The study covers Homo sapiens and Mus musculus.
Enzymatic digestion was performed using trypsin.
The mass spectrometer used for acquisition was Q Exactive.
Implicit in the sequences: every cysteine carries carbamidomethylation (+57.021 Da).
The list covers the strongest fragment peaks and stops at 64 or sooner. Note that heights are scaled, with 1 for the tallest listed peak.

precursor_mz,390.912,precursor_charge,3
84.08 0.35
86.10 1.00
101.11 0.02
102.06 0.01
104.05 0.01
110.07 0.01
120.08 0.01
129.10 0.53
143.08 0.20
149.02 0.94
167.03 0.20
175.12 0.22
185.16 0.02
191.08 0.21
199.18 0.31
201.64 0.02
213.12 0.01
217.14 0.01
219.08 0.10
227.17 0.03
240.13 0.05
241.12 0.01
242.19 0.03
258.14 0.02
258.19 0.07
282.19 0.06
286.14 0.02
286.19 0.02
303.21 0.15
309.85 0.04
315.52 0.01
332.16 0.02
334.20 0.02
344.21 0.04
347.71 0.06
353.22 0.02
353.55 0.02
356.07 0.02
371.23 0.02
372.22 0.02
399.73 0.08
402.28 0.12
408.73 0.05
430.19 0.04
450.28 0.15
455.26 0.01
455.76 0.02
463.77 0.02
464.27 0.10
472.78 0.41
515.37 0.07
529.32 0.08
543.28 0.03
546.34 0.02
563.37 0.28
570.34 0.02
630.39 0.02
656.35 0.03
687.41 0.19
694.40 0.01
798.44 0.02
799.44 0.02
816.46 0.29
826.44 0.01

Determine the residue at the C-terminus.
Residue: arginine (R).

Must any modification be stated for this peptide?
No, none.

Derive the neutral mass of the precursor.
First m/z − 1.00728, then × 3: 1169.714 Da.

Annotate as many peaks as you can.
* 175.12 = y1 +R
* 303.21 = y2 +K
* 402.28 = y3 +V
* 201.64 = y3 2+
* 515.37 = y4 +I
* 258.19 = y4 2+
* 630.39 = y5 +D
* 687.41 = y6 +G
* 344.21 = y6 2+
* 816.46 = y7 +E
* 408.73 = y7 2+
* 472.78 = y8 2+ +K
* 315.52 = y8 3+
* 529.32 = y9 2+ +I
* 353.22 = y9 3+
* 227.17 = b2 +LI
* 286.19 = y2-NH3
* 798.44 = y7-H2O
* 799.44 = y7-NH3
* 399.73 = y7-H2O 2+
* 463.77 = y8-H2O 2+
* 464.27 = y8-NH3 2+
* 199.18 = a2
* 240.13 = int KE-H2O
* 242.19 = int IK
* 258.14 = int KE
* 286.14 = int GDI
* 371.23 = int IKE
* 430.19 = int KEGD
* 84.08 = imm K-NH3
* 86.10 = imm L/I
* 101.11 = imm K
* 102.06 = imm E
* 353.55 = y9 3+ iso1

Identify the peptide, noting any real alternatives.
LIKEGDIVKR
Est. probability: 99%
Other candidates: none close